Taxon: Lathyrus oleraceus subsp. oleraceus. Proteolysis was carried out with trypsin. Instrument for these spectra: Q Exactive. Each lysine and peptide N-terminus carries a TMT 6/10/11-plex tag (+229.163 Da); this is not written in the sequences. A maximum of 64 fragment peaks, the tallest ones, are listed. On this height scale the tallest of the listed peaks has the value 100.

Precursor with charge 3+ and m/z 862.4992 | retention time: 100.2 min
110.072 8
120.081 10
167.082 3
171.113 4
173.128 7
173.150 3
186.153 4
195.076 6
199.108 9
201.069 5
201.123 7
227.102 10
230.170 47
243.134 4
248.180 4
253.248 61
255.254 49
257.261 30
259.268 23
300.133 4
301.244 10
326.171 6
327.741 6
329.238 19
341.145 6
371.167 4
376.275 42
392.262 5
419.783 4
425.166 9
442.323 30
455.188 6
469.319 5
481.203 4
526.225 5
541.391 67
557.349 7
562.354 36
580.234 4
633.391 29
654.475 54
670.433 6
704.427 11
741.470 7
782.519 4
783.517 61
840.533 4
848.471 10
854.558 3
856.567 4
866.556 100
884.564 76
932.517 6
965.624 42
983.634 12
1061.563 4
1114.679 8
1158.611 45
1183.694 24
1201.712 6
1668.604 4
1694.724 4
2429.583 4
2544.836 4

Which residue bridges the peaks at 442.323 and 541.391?
With a residue mass of 99.068, valine (V) matches the gap of 99.068.

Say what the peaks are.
[(376.275, "y1 +K"), (562.354, "y2 +W"), (633.391, "y3 +A"), (704.427, "y4 +A"), (932.517, "y6 +NN"), (1061.563, "y7 +E"), (1158.611, "y8 +P"), (329.238, "b1 +V"), (442.323, "b2 +I"), (541.391, "b3 +V"), (654.475, "b4 +L"), (783.517, "b5 +E"), (884.564, "b6 +T"), (983.634, "b7 +V"), (1114.679, "b8 +M"), (1201.712, "b9 +S"), (866.556, "b6-H2O"), (965.624, "b7-H2O"), (1183.694, "b9-H2O"), (301.244, "a1"), (856.567, "a6"), (173.128, "internal TV-CO"), (199.108, "internal PE-CO"), (201.123, "internal TV"), (227.102, "internal PE"), (243.134, "internal LE"), (300.133, "internal NNA"), (341.145, "internal PEN"), (371.167, "internal NNAA"), (455.188, "internal PENN"), (526.225, "internal PENNA"), (230.170, "whole tag")]

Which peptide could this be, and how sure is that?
{"VIVLETVMSIIPENNAAWK": 0.99}